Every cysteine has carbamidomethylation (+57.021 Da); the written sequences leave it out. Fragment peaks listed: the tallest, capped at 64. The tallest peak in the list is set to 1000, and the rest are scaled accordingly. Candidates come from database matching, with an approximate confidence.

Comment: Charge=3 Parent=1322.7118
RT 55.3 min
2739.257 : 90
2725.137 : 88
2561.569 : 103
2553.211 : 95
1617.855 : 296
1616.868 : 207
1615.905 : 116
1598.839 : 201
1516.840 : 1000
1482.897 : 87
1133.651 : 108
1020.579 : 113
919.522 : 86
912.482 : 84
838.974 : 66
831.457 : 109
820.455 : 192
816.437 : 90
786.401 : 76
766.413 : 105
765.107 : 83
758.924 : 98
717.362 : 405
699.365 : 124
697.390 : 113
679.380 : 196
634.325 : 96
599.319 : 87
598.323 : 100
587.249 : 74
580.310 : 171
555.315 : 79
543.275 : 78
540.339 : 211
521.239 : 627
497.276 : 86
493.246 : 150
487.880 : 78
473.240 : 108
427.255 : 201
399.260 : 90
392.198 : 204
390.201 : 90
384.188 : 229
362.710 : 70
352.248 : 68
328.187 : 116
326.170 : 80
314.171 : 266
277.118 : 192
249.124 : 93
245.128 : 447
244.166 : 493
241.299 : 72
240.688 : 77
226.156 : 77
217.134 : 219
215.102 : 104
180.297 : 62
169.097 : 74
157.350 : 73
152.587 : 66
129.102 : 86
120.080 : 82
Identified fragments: 120.080 is imm(F), 129.102 is y1-H2O, 215.102 is b2, 226.156 is y2-H2O, 244.166 is y2, 314.171 is b3, 328.187 is int DVL, 384.188 is int PASQ, 390.201 is int FEI, 392.198 is int PFF, 399.260 is a4, 427.255 is b4, 497.276 is int PASQL, 521.239 is int PFFE, 540.339 is b5, 598.323 is int PASQLT, 634.325 is int PFFEI, 758.924 is y14++, 820.455 is y7, 831.457 is b7, 919.522 is y8, 1020.579 is y9, 1133.651 is y10, 1516.840 is y14, 1598.839 is b15-H2O, 1615.905 is y15, 1616.868 is b15
Interpretation: VDVLIQYSKPEASSVPFFEITVPASQLTVSQFTLPK
Match confidence: high
Mods: none | Molecular formula: C185H289N41O55 | Calculated mass: 3965.1078 Da | Mass error: +1.5 ppm | Share of listed intensity explained: 54% | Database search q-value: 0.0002 | Measured neutral mass: 3965.114 Da | Order not fixed by the main ion series: V1-D2, Q6-Y7, S8-V15, P16-T21, P23-Q26, S30-L34, P35-K36

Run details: Digestion enzyme: trypsin. Spectra from Q Exactive.